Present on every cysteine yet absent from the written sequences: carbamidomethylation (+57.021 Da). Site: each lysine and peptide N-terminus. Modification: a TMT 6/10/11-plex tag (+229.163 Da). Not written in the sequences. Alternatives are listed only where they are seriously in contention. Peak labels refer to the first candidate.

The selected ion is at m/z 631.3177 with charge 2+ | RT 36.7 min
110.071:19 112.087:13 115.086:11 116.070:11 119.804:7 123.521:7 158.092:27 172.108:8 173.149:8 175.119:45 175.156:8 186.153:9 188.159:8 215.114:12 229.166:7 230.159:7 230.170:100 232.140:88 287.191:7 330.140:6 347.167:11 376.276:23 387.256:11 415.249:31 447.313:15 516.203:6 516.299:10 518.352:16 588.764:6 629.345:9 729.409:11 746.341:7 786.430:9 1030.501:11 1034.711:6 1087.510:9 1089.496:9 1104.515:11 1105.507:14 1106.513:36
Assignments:
y1 +R: 175.119
y2 +G: 232.140
y3 +D: 347.167
y7: 746.341
b1 +G: 287.191
b2 +Q: 415.249
b3 +T: 516.299
b5 +NV: 729.409
b6 +G: 786.430
b8 +Q(+0.98)D: 1030.501
y1-NH3: 158.092
y2-NH3: 215.114
y3-NH3: 330.140
y5-NH3: 516.203
a2: 387.256
Imm-R-NH3: 112.087
cleaved tag: 230.170
Putative IDs:
- GQTNVGQ(+0.98)DGR, probability 99%
Calculated monoisotopic mass: 1260.6261 Da
Mass error: -4.2 ppm
Share of listed intensity explained: 61%
Cleavages seen: 8 of 9
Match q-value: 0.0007
Protein's organism: Homo sapiens
Neutral mass: 1260.621 Da

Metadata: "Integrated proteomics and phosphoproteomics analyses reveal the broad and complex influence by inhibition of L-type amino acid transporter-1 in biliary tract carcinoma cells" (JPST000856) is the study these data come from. The sample is from Homo sapiens. Experimental condition: strain: HuCCT1; material: biliary tract cancer cells; extract: whole proteome. Digested with trypsin. Measurements were performed with Q Exactive as the instrument.